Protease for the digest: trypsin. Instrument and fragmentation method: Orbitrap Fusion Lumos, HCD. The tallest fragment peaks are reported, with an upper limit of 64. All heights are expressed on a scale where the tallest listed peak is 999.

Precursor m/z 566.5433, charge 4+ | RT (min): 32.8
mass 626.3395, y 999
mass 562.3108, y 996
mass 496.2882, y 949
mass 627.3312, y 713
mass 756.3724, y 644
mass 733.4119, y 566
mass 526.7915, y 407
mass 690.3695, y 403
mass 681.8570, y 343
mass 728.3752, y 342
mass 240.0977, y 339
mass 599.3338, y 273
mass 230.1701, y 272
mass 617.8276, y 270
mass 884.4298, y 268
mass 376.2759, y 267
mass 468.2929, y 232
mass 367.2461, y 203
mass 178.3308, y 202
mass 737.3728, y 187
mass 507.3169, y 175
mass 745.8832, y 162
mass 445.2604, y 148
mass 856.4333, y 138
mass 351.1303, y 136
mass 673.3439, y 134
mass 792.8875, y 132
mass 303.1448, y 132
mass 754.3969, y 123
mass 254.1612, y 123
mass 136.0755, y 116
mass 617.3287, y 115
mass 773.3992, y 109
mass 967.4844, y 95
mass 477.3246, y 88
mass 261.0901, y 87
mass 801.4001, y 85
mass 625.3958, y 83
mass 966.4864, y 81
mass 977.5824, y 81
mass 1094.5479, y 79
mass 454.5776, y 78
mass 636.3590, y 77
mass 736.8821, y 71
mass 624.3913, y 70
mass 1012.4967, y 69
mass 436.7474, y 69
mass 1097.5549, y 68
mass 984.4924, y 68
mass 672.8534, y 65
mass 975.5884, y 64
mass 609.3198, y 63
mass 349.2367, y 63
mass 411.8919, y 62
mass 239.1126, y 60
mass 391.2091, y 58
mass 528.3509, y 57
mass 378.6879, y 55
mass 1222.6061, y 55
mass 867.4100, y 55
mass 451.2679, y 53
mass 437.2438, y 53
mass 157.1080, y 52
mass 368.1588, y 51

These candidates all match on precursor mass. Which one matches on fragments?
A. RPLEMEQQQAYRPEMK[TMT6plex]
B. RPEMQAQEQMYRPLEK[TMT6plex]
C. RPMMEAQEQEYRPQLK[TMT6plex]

Answer: A

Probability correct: 0.99
Peak labels:
Y immonium: 136.08
cleaved tag: 230.17
b2: 254.16
int EM: 261.09
b3-H2O: 349.24
b3: 367.25
y1: 376.28
b6(2+): 378.69
int AYR: 391.21
y5-NH3(2+): 436.75
y5(2+): 445.26
a4: 468.29
b4: 496.29
y2: 507.32
y6(2+): 526.79
y7(2+): 562.31
a5: 599.33
b5-H2O: 609.32
y8-H2O(2+): 617.33
y8-NH3(2+): 617.83
y8(2+): 626.34
b5: 627.33
y3: 636.36
y9-NH3(2+): 681.86
y9(2+): 690.37
a6: 728.38
y4: 733.41
y10-NH3(2+): 745.88
y10(2+): 754.40
b6: 756.37
a7: 856.43
b7-NH3: 867.41
b7: 884.43
a8: 984.49
b8: 1012.50